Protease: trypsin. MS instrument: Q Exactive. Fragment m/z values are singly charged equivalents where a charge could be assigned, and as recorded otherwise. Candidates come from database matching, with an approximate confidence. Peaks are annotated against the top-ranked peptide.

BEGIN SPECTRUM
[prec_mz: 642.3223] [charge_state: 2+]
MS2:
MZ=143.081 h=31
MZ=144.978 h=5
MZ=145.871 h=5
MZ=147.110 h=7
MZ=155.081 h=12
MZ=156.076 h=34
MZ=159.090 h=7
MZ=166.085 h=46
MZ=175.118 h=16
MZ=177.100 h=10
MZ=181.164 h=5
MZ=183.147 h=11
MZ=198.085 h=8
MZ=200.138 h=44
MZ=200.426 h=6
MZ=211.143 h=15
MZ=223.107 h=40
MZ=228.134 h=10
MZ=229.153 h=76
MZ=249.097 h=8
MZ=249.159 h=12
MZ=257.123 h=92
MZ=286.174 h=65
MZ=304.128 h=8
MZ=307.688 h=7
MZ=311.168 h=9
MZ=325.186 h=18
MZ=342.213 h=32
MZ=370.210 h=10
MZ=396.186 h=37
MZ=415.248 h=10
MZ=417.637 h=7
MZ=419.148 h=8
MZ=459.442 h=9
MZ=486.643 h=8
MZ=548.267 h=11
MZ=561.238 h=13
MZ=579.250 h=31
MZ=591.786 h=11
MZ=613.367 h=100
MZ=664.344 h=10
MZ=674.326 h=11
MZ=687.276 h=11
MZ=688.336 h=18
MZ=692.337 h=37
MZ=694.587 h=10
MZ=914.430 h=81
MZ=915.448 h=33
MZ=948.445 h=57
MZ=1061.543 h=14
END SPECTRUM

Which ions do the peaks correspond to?
166.085 -> y1 +F; 223.107 -> y2 +G; 688.336 -> y6; 914.430 -> y8 +PE; 143.081 -> b2 +AA; 257.123 -> b3 +N; 370.210 -> b4 +I; 948.445 -> b9; 342.213 -> a4; 325.186 -> internal NIP; 579.250 -> internal PEHNT

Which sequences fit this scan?
AANIPEHNTIGF
Certainty: firm

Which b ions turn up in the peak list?
b2, b3, b4 and b9.